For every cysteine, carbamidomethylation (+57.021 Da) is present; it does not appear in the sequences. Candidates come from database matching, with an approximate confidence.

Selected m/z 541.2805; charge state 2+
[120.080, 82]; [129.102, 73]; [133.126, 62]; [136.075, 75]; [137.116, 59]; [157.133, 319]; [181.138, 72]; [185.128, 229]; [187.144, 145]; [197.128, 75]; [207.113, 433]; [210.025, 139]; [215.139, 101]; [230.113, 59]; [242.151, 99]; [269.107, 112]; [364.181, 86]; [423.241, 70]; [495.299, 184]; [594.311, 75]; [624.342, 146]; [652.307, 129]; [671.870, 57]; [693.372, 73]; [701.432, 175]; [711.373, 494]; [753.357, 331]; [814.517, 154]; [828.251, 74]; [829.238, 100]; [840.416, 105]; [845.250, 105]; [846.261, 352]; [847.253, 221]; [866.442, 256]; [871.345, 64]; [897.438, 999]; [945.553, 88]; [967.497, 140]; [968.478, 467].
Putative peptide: LAGESESNLR[Label:13C(6)]
Chance of being right: 99%
Runners-up: none found
Theoretical neutral mass: 1080.5507 Da; Mass error: -3.9 ppm; Bonds covered: 7 of 9; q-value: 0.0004; Order not shown by the fragments: S7-L9
Identified fragments:
a(2) 157.133
y(1) 181.138
b(2) 185.128
b(3) 242.151
y(4) 495.299
y(5) 624.342
y(6) 711.373
y(7) 840.416
y(8) 897.438
y(9) 968.478

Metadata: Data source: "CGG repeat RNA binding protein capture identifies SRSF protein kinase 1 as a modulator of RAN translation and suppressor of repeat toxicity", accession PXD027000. Sample species: Homo sapiens. Experimental condition: strain: HEK293T; material: cells; extract: FLAG pull-down of PP7-tagged RNA. The enzyme used for digestion was trypsin. Mass spectrometer Orbitrap Fusion, fragmentation HCD.